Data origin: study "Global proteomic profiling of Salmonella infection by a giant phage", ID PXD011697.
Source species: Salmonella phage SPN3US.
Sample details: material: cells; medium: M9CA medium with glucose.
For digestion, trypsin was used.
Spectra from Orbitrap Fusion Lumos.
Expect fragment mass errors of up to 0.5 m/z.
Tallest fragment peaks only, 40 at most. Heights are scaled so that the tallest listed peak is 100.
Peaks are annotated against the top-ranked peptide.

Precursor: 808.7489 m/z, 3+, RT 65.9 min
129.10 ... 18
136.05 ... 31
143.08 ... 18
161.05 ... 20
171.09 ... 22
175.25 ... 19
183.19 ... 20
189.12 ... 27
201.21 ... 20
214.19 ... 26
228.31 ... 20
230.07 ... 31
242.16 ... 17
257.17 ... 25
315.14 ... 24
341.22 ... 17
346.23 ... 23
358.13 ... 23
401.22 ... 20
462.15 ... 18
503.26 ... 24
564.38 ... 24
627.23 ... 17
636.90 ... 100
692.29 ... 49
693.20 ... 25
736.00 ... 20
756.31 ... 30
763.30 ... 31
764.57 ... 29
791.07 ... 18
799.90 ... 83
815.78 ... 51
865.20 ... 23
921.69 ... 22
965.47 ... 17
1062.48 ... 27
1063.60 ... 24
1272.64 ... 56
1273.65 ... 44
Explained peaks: 175.25 y1 +R; 564.38 y5; 692.29 y6 +Q; 763.30 y7 +A; 503.26 y9^2 +GK(+57.02); 1062.48 y10 +G; 1272.64 y12 +PL; 636.90 y12^2; 815.78 y15^2 +TQQ; 865.20 y16^2 +V; 921.69 y17^2 +L; 965.47 y18^2 +S; 189.12 b2 +ST; 171.09 b2-18; 315.14 b4-18; 161.05 a2; 136.05 immonium Y; 693.20 y6 iso1; 1273.65 y12 iso1
Call: STGSYSLVTQQPLGGK(+57.02)AQFGGQR (70%)
Measured neutral mass: 2423.225 Da